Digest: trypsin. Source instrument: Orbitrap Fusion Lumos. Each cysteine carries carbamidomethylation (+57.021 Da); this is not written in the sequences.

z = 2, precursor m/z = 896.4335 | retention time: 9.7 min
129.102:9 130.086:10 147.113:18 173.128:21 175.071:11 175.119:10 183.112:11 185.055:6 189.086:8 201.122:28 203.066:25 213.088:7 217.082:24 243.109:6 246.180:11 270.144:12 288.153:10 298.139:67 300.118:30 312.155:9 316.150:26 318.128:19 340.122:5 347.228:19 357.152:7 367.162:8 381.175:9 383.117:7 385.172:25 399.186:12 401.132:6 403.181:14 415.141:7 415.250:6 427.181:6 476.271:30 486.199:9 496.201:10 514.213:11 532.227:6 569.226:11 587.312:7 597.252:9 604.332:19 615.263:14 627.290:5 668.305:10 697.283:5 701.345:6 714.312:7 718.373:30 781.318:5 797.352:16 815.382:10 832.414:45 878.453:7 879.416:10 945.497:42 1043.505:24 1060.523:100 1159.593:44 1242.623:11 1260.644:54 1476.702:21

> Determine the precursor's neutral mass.
Taking the proton mass 1.00728 off the m/z and then multiplying by 2 gives 1790.852 Da.

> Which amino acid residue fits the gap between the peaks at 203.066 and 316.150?
Taking the difference yields 113.084, in agreement with leucine or isoleucine (L/I), residue mass 113.084.

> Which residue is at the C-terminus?
Residue: lysine (K).

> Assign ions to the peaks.
mz,ion
129.10,y(1)-H2O
130.09,y(1)-NH3
147.11,y(1)
173.13,internal SI-CO
175.07,a(2)
183.11,internal SI-H2O
185.06,b(2)-H2O
189.09,internal SE-CO
201.12,internal SI
203.07,b(2)
217.08,internal SE
243.11,internal NQ
246.18,y(2)
288.15,a(3)
298.14,b(3)-H2O
300.12,internal SET-H2O
316.15,b(3)
318.13,internal SET
347.23,y(3)
357.15,internal NNQ
385.17,b(4)-H2O
403.18,b(4)
476.27,y(4)
514.21,b(5)-H2O
532.23,b(5)
604.33,y(5)
615.26,b(6)-H2O
701.35,y(6)-NH3
718.37,y(6)
815.38,y(7)-NH3
832.41,y(7)
945.50,y(8)
1043.51,y(9)-NH3
1060.52,y(9)
1159.59,y(10)
1242.62,y(11)-H2O
1260.64,y(11)
1476.70,y(13)

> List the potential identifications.
DSISETVDLNNQETVK [0.99]

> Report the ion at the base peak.
m/z 1060.523 represents y(9), namely the last 9 residues (DLNNQETVK), charge 1+.